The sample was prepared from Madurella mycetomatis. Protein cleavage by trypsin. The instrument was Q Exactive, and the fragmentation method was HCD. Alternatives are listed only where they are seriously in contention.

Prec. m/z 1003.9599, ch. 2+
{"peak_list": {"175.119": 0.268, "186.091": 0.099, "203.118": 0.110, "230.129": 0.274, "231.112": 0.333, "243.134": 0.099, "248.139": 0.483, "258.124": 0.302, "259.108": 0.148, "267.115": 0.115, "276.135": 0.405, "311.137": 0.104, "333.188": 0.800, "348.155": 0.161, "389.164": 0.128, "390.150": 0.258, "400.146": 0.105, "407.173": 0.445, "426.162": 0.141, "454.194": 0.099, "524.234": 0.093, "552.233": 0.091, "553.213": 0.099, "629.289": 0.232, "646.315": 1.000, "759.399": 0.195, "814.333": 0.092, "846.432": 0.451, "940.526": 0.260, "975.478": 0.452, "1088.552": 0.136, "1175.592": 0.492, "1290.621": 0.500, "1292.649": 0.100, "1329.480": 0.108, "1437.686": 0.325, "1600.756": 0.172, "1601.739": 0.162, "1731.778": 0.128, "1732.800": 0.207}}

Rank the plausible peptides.
QFMYFDSLESLPTDSAR - secure, 99%

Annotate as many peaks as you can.
y(1)+ +R at 175.119; y(3)+ +SA at 333.188; y(6)+ +PTD at 646.315; y(7)+ +L at 759.399; y(8)+ +S at 846.432; y(9)+ +E at 975.478; y(10)+ +L at 1088.552; y(11)+ +S at 1175.592; y(12)+ +D at 1290.621; y(13)+ +F at 1437.686; y(14)+ +Y at 1600.756; y(15)+ +M at 1731.778; b(2)+ +QF at 276.135; b(3)+ +M at 407.173; y(6)-NH3+ at 629.289; b(2)-H2O+ at 258.124; b(2)-NH3+ at 259.108; b(3)-H2O+ at 389.164; b(3)-NH3+ at 390.150; b(4)-H2O+ at 552.233; b(4)-NH3+ at 553.213; b(6)-H2O+ at 814.333; a(2)+ at 248.139; internal-LE at 243.134; internal-YF at 311.137

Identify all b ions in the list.
b2 and b3.